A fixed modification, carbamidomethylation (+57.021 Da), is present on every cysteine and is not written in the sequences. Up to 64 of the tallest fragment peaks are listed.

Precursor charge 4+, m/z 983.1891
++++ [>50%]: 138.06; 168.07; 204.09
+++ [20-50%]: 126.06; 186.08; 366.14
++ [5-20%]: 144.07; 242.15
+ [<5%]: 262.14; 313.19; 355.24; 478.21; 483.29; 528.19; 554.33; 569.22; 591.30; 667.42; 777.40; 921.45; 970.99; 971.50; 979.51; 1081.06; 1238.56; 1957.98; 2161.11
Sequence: LQLQALQQNGSSVLSEDK carrying about 1972 Da of N-glycan of unsettled composition
Estimated probability: 90%
Precursor neutral mass: 3928.727 Da
Labelled peaks: 138.06 HexNAc fragment; 144.07 HexNAc fragment; 168.07 HexNAc-2H2O; 186.08 HexNAc-H2O; 204.09 HexNAc; 242.15 b2; 262.14 y2; 313.19 internal-LQA; 355.24 b3; 366.14 HexHexNAc; 478.21 y4; 483.29 b4; 528.19 Hex2HexNAc; 554.33 b5; 591.30 y5; 667.42 b6; 777.40 y7; 921.45 y9; 979.51 Y0(2+); 1081.06 Y1(2+); 2161.11 Y1

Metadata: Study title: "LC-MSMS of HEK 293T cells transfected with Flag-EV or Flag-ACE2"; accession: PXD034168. The biological material was derived from Homo sapiens. Sample conditions: strain: HEK293T; material: cell lysate; genotype: Flag-ACE2 overexpression; treatment: bait: Flag-ACE2; extract: anti-FLAG M2 immunoprecipitation, whole gel lane. The enzyme used for digestion was trypsin. Instrument: Q Exactive HF, HCD.